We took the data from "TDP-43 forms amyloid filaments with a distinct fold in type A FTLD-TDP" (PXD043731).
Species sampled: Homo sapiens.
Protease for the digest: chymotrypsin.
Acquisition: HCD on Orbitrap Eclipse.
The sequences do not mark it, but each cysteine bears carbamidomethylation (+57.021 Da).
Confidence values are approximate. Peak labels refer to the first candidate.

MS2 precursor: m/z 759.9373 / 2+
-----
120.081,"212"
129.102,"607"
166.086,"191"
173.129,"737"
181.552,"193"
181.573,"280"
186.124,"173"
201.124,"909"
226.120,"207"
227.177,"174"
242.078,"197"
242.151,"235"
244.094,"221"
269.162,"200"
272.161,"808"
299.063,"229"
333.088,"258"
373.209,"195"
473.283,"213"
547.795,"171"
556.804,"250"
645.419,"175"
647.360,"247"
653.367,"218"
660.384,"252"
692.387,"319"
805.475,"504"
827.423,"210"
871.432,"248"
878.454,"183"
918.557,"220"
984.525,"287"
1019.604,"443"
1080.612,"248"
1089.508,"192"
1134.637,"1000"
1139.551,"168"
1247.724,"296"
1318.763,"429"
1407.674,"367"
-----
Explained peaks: 1134.64 = y9 | 201.12 = b2 | 272.16 = b3 | 173.13 = a2 | 805.48 = y6 | 1019.60 = y8 | 1318.76 = y11 | 692.39 = y5 | 1247.72 = y10 | 918.56 = y7 | 120.08 = immonium F | 166.09 = y1 | 227.18 = int(II)
Possible sequences:
1. SIAIDTIINQKRF (very high, 99%)
Elemental formula: C68H115N19O20 | Theoretical neutral mass: 1517.8566 Da | Intensity explained: 49% | Bond coverage: 8 of 12 | Source protein: ATP synthase F(1) complex subunit alpha, mitochondrial (ATP5F1A, P25705) | Taxon: Homo sapiens | Measured neutral mass: 1517.860 Da